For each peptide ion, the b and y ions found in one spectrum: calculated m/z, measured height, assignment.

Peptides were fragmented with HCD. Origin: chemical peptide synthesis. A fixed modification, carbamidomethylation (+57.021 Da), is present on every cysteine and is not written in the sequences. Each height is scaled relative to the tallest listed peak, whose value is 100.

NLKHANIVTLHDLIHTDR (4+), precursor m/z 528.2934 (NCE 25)
175.119 4 y1
228.134 10 b2
264.630 12 y4^2
339.688 20 b6^2
377.714 3 y6^2
391.194 6 y3
396.230 32 b7^2
407.551 4 y10^3
440.574 15 y11^3
445.764 21 b8^2
452.918 13 b12^3
490.612 6 b13^3
503.757 31 y8^2
539.962 4 y14^3
560.299 12 y9^2
573.993 4 b15^3
585.648 18 y15^3
610.823 100 y10^2
628.346 38 y16^3
660.357 54 y11^2
678.368 13 b6
678.873 5 b12^2
716.899 11 y12^2
735.415 13 b13^2
754.421 4 y6
791.452 4 b7
791.957 5 b14^2
869.448 4 y7

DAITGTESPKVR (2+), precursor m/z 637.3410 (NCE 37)
175.119 14 y1
187.071 31 b2
274.187 3 y2
300.155 16 b3
358.208 2 y6^2
401.203 9 b4
402.282 2 y3
408.732 5 y7^2
437.243 11 y8^2
487.767 22 y9^2
499.335 23 y4
544.309 4 y10^2
559.272 1 b6
579.828 1 y11^2
586.367 40 y5
715.410 22 y6
816.457 20 y7
873.479 76 y8
974.527 100 y9
1087.611 5 y10

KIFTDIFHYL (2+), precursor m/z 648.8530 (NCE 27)
132.102 1 y1
242.186 18 b2
295.165 27 y2
389.255 6 b3
432.224 30 y3
490.302 3 b4
501.774 70 b8^2
579.293 13 y4
583.306 37 b9^2
605.329 9 b5
692.377 10 y5
718.413 7 b6
807.404 11 y6
865.482 40 b7
908.451 25 y7
1002.541 39 b8
1055.520 100 y8
1168.604 36 y9

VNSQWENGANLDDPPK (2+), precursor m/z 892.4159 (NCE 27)
147.113 2 y1
214.119 17 b2
244.166 9 y2
301.151 8 b3
341.218 100 y3
429.209 9 b4
456.245 11 y4
571.272 8 y5
615.289 10 b5
678.315 4 y12^2
684.356 5 y6
742.344 1 y13^2
744.331 6 b6
785.860 4 y14^2
798.399 13 y7
858.374 3 b7
869.436 7 y8
915.396 1 b8
926.458 25 y9
986.433 1 b9
1040.501 31 y10
1100.476 1 b10
1169.543 35 y11
1355.623 36 y12
1443.614 3 b13
1570.713 6 y14

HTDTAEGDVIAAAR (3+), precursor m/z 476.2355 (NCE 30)
175.119 25 y1
239.114 8 b2
246.156 10 y2
251.161 11 y5^2
263.616 4 b5^2
317.193 25 y3
356.648 6 b7^2
388.230 100 y4
455.188 8 b4
501.314 93 y5
526.226 26 b5
600.383 15 y6
645.320 7 y13^2
655.268 12 b6
772.431 10 y8
827.317 73 b8
926.385 35 b9

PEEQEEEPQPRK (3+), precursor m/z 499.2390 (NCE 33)
147.113 14 y1
227.103 17 b2
313.193 41 y5^2
356.145 15 b3
400.267 51 y3
484.204 21 b4
528.325 10 y4
613.246 21 b5
625.378 100 y5
635.307 8 y10^2
699.828 10 y11^2
742.289 17 b6
754.421 13 y6
871.332 11 b7
883.463 8 y7
1012.506 8 y8

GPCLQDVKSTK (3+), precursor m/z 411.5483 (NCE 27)
147.113 36 y1
155.081 33 b2
281.682 72 y5^2
315.112 20 b3
335.193 28 y3
339.195 7 y6^2
403.224 14 y7^2
459.766 34 y8^2
463.287 14 y4
539.782 100 y9^2
562.356 7 y5
588.308 8 y10^2
671.282 13 b6
677.383 25 y6
770.350 7 b7
805.441 23 y7

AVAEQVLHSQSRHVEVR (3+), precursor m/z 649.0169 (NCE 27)
171.113 23 b2
175.119 4 y1
242.150 12 b3
274.187 24 y2
499.251 4 b5
549.294 22 y9^2
598.320 2 b6
617.824 32 y10^2
674.366 46 y11^2
723.900 32 y12^2
787.929 38 y13^2
836.432 38 b15^2
852.450 39 y14^2
887.969 100 y15^2